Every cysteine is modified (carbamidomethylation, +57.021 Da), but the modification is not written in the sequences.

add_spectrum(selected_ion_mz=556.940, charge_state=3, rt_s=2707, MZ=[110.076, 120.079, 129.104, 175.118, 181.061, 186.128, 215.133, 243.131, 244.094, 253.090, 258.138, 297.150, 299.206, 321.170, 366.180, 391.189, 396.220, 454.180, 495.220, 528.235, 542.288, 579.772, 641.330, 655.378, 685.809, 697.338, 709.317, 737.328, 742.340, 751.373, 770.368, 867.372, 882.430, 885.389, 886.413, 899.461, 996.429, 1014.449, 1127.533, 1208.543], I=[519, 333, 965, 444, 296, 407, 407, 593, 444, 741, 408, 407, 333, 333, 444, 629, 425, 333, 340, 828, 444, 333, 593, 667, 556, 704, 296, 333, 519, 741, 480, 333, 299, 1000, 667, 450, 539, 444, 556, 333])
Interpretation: GKIENLEDELHDEK (prob. 99%)
Modifications: none; Formula: C70H113N19O28; Share of listed intensity explained: 60%; Cleavages seen: 10 of 13; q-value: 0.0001; Neutral mass: 1667.798 Da; Stretches of unproven order: G1-K2, E4-N5, E13-K14
Ion assignments: 129.104 y1-H2O | 244.094 internal EN | 299.206 b3 | 321.170 y5++ | 366.180 internal LHD | 391.189 y3 | 495.220 internal DELH | 528.235 y4 | 542.288 b5 | 641.330 y5 | 655.378 b6 | 685.809 y11++ | 697.338 b12++ | 742.340 y12++ | 770.368 y6 | 867.372 y7-H2O | 882.430 b8-NH3 | 885.389 y7 | 899.461 b8 | 996.429 y8-H2O | 1014.449 y8 | 1127.533 y9

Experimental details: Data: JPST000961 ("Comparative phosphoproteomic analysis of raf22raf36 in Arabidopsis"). Derived from Arabidopsis thaliana. Phosphopeptide-enriched protein digests from Arabidopsis plants analysed by LC-MS/MS on a TripleTOF 5600. The digestion used trypsin. Recorded on TripleTOF 5600.